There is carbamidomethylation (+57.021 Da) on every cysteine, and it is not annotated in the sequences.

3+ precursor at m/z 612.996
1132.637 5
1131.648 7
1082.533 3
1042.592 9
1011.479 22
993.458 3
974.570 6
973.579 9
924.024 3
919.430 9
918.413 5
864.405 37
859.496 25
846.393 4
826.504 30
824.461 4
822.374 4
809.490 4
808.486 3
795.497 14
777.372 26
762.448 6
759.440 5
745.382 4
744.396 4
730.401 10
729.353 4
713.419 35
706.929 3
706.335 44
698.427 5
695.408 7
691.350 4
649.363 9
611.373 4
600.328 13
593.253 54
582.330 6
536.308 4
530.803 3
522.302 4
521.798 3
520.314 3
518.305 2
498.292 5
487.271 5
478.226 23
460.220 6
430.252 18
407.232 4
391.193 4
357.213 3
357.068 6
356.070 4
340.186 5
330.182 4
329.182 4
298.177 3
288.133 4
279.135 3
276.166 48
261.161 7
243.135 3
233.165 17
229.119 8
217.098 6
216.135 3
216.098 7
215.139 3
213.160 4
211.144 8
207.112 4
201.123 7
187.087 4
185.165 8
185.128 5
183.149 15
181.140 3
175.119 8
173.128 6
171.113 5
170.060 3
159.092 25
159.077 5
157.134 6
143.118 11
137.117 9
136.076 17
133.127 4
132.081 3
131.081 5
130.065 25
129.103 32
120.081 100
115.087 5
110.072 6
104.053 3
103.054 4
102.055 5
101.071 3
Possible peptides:
1. KSPLSSILFSALDSDTR | 0.99
Mods: none; Bonds covered: 12 of 16; Protein's organism: Homo sapiens; Neutral mass: 1835.966 Da; Order not fixed by the main ion series: K1-S2, P3-S6
Peak assignments: 120.08 is F immonium; 131.08 is int. SA-CO; 157.13 is int. AL-CO; 159.08 is int. SA; 173.13 is int. LS-CO; 175.12 is y_1; 183.15 is int. PL-CO; 185.13 is int. AL; 201.12 is int. LS; 211.14 is int. PL; 216.14 is b_2; 229.12 is int. LD; 233.17 is int. LF-CO; 261.16 is int. LF; 276.17 is y_2; 298.18 is int. SPL; 357.21 is b_7 2+; 391.19 is y_3; 460.22 is y_4-H2O; 478.23 is y_4; 498.29 is int. PLSSI; 521.80 is b_10-H2O 2+; 522.30 is b_10-H2O 2+ 13C; 530.80 is b_10 2+; 582.33 is b_6-H2O; 593.25 is y_5; 600.33 is b_6; 611.37 is int. PLSSIL; 695.41 is b_7-H2O; 706.34 is y_6; 713.42 is b_7; 777.37 is y_7; 808.49 is b_8-H2O; 826.50 is b_8; 846.39 is y_8-H2O; 864.41 is y_8; 973.58 is b_9; 993.46 is y_9-H2O; 1011.48 is y_9; 1042.59 is b_10-H2O; 1131.65 is b_11

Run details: The specimen is from Homo sapiens. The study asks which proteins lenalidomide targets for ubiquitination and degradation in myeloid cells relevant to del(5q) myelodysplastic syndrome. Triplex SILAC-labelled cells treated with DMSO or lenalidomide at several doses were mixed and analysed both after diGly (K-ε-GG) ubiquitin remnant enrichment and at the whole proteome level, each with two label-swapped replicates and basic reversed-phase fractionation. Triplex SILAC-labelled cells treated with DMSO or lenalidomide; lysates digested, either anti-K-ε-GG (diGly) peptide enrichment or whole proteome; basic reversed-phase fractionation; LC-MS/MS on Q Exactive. Conditions of this sample: extract: whole proteome; method: triplex SILAC (light/medium/heavy), basic reversed-phase fractionation, Q Exactive; silac mix: light DMSO, medium lenalidomide 1 uM, heavy lenalidomide 10 uM; fraction: 05. Proteolytic enzyme: trypsin. Spectra were acquired by HCD fragmentation.